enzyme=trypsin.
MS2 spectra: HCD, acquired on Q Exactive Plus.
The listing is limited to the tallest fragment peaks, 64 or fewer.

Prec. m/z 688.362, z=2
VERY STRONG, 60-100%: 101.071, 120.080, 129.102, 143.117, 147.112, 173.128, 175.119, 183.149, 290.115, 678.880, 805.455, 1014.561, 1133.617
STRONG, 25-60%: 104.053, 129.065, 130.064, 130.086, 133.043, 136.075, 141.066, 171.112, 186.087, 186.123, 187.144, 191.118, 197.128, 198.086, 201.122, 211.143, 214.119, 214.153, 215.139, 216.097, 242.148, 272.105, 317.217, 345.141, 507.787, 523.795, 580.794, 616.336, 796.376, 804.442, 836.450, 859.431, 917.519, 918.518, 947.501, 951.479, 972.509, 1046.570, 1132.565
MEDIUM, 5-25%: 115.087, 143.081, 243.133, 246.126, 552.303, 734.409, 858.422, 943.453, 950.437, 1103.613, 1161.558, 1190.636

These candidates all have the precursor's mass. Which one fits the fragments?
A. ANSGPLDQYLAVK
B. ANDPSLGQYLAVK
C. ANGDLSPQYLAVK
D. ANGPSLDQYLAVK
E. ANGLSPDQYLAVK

A

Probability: 99%
Annotation: y1 = 147.112, y3 = 317.217, y7 = 836.450, y9^2 = 523.795, y10 = 1103.613, y10^2 = 552.303, y11 = 1190.636, b2 = 186.087, y1-18 = 129.102, y1-17 = 130.086, imm. Q = 101.071, imm. Y = 136.075